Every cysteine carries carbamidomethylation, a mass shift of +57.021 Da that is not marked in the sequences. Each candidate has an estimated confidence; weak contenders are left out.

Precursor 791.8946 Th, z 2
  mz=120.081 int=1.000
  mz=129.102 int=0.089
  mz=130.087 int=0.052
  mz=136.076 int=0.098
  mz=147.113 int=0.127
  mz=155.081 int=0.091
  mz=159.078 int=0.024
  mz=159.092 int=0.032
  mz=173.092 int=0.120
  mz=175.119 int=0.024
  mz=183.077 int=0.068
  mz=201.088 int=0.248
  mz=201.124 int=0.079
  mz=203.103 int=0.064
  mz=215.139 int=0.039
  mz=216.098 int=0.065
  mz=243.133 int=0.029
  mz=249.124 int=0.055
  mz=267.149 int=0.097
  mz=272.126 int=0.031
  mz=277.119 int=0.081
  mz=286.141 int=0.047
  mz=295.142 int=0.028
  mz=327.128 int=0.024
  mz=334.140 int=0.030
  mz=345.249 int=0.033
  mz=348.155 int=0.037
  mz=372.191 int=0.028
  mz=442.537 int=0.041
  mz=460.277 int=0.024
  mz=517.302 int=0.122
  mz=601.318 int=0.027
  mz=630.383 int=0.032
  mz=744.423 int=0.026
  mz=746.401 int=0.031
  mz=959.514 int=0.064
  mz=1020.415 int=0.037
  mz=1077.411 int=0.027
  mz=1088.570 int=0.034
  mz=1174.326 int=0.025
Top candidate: EAFFENTNIGDVVK
How sure: 0.99
Calculated monoisotopic mass: 1581.7675 Da
Precursor mass error: +4.5 ppm
Intensity explained: 73%
Cleavages seen: 10 of 13
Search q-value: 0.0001
Order not shown by the fragments: E1-A2, N6-T7
Assignments:
| m/z | ion |
|---|---|
| 147.113 | y1 |
| 345.249 | y3 |
| 460.277 | y4 |
| 517.302 | y5 |
| 630.383 | y6 |
| 744.423 | y7 |
| 959.514 | y9 |
| 1088.570 | y10 |
| 201.088 | b2 |
| 348.155 | b3 |
| 129.102 | y1-H2O |
| 130.087 | y1-NH3 |
| 183.077 | b2-H2O |
| 173.092 | a2 |
| 216.098 | int NT |
| 249.124 | int FE-CO |
| 272.126 | int GDV |
| 277.119 | int FE |
| 286.141 | int IGD |
| 120.081 | Imm-F |

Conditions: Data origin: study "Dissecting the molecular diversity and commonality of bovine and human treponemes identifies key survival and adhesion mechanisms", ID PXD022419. Cleaved with trypsin. Instrument: Q Exactive.